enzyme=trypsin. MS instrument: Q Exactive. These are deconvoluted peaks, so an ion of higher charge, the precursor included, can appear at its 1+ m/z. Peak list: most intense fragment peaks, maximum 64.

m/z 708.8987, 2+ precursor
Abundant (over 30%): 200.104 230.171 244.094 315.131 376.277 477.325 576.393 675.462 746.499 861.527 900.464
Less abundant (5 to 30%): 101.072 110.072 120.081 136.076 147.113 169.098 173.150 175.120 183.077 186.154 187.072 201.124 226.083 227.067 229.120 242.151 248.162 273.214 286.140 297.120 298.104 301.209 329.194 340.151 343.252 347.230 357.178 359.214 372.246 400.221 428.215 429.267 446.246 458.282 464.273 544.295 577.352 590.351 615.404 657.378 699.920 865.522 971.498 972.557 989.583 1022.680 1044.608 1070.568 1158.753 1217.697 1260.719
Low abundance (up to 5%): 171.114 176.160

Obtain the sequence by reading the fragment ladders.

Precursor record: m/z 708.8987 | charge 2+ | neutral mass 1415.783 Da.

y ions read from the C-terminal end; the starting point is water plus a proton (19.018):
y1 376.277: +357.259 = K(+229.16)
y2 477.325: +101.048 = T
y3 576.393: +99.068 = V
y4 675.462: +99.069 = V
y5 746.499: +71.037 = A
y6 861.527: +115.028 = D
y7 989.583: +128.056 = Q
y9 1217.697: +228.114 = a gap consistent with D + L/I, or E + V
From the last y ion up to MH+: 199.09 = a gap consistent with A + Q

b ladder as read from the N-terminus, with a proton (1.007) as the base:
b2 200.104: +199.097 = a gap consistent with A + Q
b3 315.131: +115.027 = D
b4 428.215: +113.084 = L/I

Sequence with mass gaps: <199.097>DLQDAVVTK[TMT6plex]. L is written for L/I.

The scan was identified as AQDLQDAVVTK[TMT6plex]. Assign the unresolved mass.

199.097 = AQ (calculated 199.096)
Calculated mass 1415.782 Da; observed 1415.783 Da.

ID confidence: near certain
Fragment assignments:
  101.072 imm Q
  171.114 int. AV
  183.077 b2-NH3
  187.072 int. DA
  200.104 b2
  201.124 int. VT
  229.120 int. DL
  230.171 cleaved tag
  242.151 int. LQ
  244.094 int. QD
  286.140 int. DAV
  297.120 b3-H2O
  298.104 b3-NH3
  315.131 b3
  357.178 int. QDL
  376.277 y1
  400.221 a4
  428.215 b4
  477.325 y2
  576.393 y3
  675.462 y4
  746.499 y5
  861.527 y6
  972.557 y7-NH3
  989.583 y7
  1217.697 y9